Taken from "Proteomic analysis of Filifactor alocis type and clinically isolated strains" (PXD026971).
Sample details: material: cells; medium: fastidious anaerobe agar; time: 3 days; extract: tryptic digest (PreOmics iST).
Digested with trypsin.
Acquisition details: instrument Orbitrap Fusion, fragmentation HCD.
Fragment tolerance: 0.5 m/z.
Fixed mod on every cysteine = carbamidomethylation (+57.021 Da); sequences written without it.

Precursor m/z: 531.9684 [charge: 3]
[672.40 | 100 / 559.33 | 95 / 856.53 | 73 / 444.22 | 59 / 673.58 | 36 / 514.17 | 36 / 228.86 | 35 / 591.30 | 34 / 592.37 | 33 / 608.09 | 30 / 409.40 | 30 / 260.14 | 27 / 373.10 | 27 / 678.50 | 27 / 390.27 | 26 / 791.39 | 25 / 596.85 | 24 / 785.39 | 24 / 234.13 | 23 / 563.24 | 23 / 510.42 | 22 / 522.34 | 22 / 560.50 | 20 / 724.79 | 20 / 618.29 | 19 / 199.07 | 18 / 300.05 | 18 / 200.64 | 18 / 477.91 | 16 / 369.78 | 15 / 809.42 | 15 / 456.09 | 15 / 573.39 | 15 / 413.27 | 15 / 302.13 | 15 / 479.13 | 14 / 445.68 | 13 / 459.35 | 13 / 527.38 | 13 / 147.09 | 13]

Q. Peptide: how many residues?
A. Residues: 14.

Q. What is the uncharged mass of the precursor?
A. In daltons, 1592.883, from (m/z − 1.00728) × 3.

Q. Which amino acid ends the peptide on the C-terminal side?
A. K, lysine.

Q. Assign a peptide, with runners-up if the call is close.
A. LSENFFALIDAIIK [99%]

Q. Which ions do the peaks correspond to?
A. y1 147.09, y2 260.14, a3 302.13, b4 or y4 444.22, y5 559.33, y5 M+1 560.50, a5 563.24, b5 591.30, y6 672.40, y6 M+1 673.58, y7 785.39, b7-H2O 791.39, b7 809.42, y8 856.53

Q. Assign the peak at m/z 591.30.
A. m/z 591.30 is assigned as b5, that is, the first 5 residues (LSENF), charge 1+.

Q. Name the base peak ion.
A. Assignment for m/z 672.40: y6, i.e. the last 6 residues (IDAIIK), charge 1+.